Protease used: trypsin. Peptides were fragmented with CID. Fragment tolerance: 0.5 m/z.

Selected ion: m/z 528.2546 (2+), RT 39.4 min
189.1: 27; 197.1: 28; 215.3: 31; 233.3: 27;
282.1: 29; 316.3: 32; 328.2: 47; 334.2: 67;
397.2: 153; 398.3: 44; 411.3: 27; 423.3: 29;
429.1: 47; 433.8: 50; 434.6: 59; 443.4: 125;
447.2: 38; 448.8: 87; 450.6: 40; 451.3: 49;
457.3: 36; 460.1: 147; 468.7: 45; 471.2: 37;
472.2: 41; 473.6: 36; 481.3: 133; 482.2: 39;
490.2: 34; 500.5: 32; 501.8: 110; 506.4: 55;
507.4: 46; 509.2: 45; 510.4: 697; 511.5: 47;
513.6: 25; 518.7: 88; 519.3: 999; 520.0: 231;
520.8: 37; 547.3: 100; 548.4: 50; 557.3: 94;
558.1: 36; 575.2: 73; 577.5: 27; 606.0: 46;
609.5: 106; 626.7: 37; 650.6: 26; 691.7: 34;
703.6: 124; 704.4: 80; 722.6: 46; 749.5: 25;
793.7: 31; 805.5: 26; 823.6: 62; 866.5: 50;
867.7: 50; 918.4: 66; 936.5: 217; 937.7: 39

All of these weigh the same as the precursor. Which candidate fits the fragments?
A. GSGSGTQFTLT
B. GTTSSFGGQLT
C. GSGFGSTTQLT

A; GSGSGTQFTLT. How many b and y ions match? 9 for A, 4 for B and 4 for C.

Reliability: 0.99
Peaks accounted for: y2-H2O (215.3), y2 (233.3), y3-H2O (316.3), b5-H2O (328.2), y3 (334.2), b6-H2O (429.1), b6 (447.2), y4 (481.3), y4 isotope (482.2), precursor-H2O++ (519.3), a7 (547.3), b7-H2O (557.3), b7 (575.2), y5 (609.5), b9 (823.6), b10-H2O (918.4), b10 (936.5), b10 isotope (937.7)